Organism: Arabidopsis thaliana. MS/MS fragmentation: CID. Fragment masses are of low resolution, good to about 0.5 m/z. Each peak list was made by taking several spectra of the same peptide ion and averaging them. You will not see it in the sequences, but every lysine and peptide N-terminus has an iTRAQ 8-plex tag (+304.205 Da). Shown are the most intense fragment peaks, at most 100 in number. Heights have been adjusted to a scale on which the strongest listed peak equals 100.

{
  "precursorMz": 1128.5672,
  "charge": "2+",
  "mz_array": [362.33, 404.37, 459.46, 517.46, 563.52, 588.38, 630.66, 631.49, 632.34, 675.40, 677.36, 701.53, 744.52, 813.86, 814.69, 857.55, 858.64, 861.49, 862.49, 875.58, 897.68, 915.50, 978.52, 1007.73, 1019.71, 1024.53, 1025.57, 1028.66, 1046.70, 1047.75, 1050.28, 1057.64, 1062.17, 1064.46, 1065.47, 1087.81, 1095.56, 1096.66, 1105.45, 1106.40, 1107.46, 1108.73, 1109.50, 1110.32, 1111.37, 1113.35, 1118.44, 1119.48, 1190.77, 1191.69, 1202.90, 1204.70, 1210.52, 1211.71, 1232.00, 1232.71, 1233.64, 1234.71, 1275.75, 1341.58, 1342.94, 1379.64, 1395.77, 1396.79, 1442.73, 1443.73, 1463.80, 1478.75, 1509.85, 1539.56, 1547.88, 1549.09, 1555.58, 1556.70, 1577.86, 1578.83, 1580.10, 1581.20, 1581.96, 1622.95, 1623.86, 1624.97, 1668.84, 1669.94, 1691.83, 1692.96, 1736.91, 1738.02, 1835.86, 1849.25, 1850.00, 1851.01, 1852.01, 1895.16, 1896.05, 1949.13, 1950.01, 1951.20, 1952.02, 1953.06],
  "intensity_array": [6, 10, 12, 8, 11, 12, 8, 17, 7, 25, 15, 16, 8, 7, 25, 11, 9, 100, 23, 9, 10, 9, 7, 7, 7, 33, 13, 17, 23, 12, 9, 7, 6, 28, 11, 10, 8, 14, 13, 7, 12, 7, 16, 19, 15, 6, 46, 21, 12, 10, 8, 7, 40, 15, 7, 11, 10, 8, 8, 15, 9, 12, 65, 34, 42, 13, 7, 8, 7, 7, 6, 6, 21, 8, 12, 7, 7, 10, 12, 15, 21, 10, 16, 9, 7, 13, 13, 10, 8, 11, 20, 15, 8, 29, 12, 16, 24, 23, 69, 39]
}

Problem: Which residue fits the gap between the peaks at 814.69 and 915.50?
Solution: The gap is 100.81, which matches threonine (T), residue mass 101.05.

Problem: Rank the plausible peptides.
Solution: GPELLTMW(ox)FGESEANVR (confidence 0.99)

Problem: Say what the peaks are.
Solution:
  675.40 y6
  861.49 y8
  1210.52 y10
  1341.58 y11
  1442.73 y12
  362.33 b1
  701.53 b4
  814.69 b5
  915.50 b6
  1046.70 b7
  1395.77 b9
  1581.96 b11
  897.68 b6-H2O
  1028.66 b7-H2O
  459.46 y4 or b2
  588.38 y5 or b3
  1668.84 y14 or b12
  862.49 y8 M+1
  1047.75 b7 M+1
  1211.71 y10 M+1
  1396.79 b9 M+1
  1443.73 y12 M+1